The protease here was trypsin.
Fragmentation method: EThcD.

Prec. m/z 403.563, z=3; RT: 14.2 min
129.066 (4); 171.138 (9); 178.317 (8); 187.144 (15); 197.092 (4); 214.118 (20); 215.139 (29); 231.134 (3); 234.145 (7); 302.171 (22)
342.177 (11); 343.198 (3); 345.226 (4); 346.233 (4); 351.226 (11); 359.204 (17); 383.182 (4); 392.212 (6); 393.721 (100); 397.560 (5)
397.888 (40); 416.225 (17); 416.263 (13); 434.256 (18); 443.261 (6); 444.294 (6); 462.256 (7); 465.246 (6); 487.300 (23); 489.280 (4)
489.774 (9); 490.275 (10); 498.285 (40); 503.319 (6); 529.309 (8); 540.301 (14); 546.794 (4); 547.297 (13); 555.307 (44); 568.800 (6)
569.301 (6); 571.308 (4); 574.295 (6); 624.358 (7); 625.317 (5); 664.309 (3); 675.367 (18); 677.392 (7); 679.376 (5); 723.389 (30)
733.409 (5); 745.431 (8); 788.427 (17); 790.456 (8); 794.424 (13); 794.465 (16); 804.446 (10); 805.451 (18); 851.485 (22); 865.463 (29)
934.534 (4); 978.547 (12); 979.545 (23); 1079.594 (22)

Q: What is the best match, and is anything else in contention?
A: {"VNQGLGHAALTK": "99%"}

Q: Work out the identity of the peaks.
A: 187.144 -> LT-CO internal | 197.092 -> b2-NH3 | 214.118 -> b2 | 215.139 -> LT internal | 231.134 -> y2-NH3 | 342.177 -> b3 | 345.226 -> z3 | 346.233 -> z3+H | 359.204 -> c3 | 397.560 -> p-H2O^3+ | 397.888 -> p-NH3^3+ | 416.225 -> c4 | 416.263 -> z4 | 434.256 -> y9^2+ | 487.300 -> z5 | 489.280 -> y10-H2O^2+ | 489.774 -> c10^2+ | 490.275 -> z10^2+ | 498.285 -> y10^2+ | 503.319 -> y5 | 529.309 -> c5 | 540.301 -> c11^2+ | 546.794 -> y11-NH3^2+ | 547.297 -> z11^2+ | 555.307 -> y11^2+ | 569.301 -> b6 | 624.358 -> z6 | 723.389 -> c7 | 794.424 -> c8 | 794.465 -> z8 | 851.485 -> z9 | 865.463 -> c9 | 978.547 -> c10 | 979.545 -> z10 | 1079.594 -> c11

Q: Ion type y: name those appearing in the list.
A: y5, y9, y10 and y11.

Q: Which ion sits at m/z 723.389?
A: m/z 723.389 is assigned as c7, that is, the first 7 residues (VNQGLGH), charge 1+.

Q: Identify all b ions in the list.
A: b2, b3 and b6.

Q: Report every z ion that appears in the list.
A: z3, z4, z5, z6, z8, z9, z10 and z11.